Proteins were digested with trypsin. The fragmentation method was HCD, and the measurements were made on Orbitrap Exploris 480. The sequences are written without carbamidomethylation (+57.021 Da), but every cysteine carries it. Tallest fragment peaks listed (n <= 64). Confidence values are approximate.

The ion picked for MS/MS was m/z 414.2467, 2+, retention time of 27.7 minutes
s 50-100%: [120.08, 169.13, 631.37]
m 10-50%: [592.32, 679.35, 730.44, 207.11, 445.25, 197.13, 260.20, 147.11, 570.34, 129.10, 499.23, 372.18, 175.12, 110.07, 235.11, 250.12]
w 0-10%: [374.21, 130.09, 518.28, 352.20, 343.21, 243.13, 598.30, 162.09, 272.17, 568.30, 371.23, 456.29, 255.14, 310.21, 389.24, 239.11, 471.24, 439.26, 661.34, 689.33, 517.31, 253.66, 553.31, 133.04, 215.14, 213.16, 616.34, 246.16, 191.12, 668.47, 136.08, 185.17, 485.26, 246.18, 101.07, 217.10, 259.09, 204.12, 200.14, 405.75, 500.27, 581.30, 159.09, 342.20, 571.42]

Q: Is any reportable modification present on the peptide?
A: No reportable modification.

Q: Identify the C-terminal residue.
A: Lysine, symbol K.

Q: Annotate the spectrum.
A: 169.13: a2, 631.37: y5, 730.44: y6, 197.13: b2, 260.20: y2, 147.11: y1, 129.10: y1-H2O, 372.18: internal LEE, 130.09: y1-NH3, 518.28: y4, 568.30: b5, 371.23: y3-H2O, 310.21: b3, 389.24: y3, 471.24: internal VLEE, 439.26: b4, 485.26: internal LEEL, 500.27: y4-H2O, 342.20: internal VLE

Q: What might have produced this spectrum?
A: PVLEELK, 0.90
Likely co-fragmented peptide: HTIM(+15.99)VANLAPR [z=3] - 175.12: y1, 239.11: b2, 272.17: y2, 343.21: y3, 352.20: b3, 456.29: y4, 499.23: b4, 570.34: y5, 598.30: b5